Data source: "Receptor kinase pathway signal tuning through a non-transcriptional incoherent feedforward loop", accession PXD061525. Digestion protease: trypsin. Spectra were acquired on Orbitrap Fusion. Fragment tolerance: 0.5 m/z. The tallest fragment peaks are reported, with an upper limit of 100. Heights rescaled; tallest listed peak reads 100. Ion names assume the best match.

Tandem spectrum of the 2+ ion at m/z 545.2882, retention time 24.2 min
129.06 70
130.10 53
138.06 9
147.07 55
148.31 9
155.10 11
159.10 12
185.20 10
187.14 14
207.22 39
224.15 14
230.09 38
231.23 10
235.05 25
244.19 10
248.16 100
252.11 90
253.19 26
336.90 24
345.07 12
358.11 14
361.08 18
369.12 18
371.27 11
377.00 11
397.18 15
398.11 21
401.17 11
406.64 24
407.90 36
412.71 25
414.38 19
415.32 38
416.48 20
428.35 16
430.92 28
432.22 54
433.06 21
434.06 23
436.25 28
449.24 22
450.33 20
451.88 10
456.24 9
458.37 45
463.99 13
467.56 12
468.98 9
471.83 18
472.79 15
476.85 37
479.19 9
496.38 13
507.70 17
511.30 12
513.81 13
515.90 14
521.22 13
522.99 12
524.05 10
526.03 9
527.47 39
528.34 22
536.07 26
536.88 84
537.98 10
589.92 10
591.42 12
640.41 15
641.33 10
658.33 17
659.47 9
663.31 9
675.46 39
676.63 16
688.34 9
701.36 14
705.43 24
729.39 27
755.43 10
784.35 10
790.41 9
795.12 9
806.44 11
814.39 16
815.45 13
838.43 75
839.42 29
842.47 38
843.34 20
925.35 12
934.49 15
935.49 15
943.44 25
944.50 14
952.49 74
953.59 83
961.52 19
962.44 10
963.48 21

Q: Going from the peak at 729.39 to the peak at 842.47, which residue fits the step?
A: The interval measures 113.08 and matches leucine or isoleucine (L/I), residue mass 113.08.

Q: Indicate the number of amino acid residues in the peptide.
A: 9 amino acid residues.

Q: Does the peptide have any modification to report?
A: No, there is none to report.

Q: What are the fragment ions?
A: 129.06: y1-H2O; 147.07: y1; 224.15: a2; 235.05: b2-NH3; 248.16: y2; 252.11: b2; 397.18: b3-H2O; 398.11: b3-NH3; 415.32: b3; 432.22: y4; 433.06: y4 13C; 476.85: y8^2; 658.33: b5; 659.47: b5 13C; 675.46: y6; 676.63: y6 13C; 729.39: b6; 838.43: y7; 839.42: y7 13C; 842.47: b7; 843.34: b7 13C; 934.49: y8-H2O; 943.44: b8; 944.50: b8 13C; 952.49: y8

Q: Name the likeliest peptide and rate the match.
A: HNYKDALTK
Assignment confidence: near certain

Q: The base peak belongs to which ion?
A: Peak at m/z 248.16, assigned y2: the last 2 residues (TK), charge 1+.

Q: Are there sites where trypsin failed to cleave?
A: Missed sites: 1, after K4.

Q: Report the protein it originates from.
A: Endoglucanase 17 (At4g02290, O81416), residues 51 to 59; the same sequence is also encoded elsewhere (other genes: 1).